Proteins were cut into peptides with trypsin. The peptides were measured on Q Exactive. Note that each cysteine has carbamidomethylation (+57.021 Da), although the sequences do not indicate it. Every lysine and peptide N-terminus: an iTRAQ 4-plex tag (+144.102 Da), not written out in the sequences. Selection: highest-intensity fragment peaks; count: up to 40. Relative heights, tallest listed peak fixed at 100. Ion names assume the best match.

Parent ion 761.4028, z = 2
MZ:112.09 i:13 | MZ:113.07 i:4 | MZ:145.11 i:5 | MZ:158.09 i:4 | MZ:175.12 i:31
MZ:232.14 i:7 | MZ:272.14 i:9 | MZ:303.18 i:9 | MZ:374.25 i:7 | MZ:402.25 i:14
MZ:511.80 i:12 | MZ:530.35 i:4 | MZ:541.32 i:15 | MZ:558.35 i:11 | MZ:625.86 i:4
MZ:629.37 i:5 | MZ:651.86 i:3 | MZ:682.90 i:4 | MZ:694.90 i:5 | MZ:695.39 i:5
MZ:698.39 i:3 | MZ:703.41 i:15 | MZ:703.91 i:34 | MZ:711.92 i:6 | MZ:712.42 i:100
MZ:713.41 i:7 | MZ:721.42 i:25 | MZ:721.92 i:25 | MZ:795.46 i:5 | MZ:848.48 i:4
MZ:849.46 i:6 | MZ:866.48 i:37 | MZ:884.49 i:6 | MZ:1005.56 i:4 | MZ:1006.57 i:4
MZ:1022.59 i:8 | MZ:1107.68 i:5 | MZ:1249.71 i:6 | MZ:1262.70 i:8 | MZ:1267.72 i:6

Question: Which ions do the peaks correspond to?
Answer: 175.12 y1 +R; 629.37 y5; 232.14 b1 +S; 303.18 b2 +A; 402.25 b3 +V; 558.35 b4 +R; 158.09 y1-NH3; 272.14 y2-NH3; 698.39 y6-H3PO4; 866.48 y8-H3PO4; 541.32 b4-NH3; 795.46 b7-H3PO4; 1022.59 b9-H3PO4; 511.80 b9-H3PO4++; 1249.71 b11-H3PO4; 374.25 a3; 530.35 a4; 712.42 parent-H3PO4++; 112.09 imm R-NH3; 145.11 whole tag

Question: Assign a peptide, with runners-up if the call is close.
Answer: SAVRPAS(ph)LNLNR
Conf.: 0.99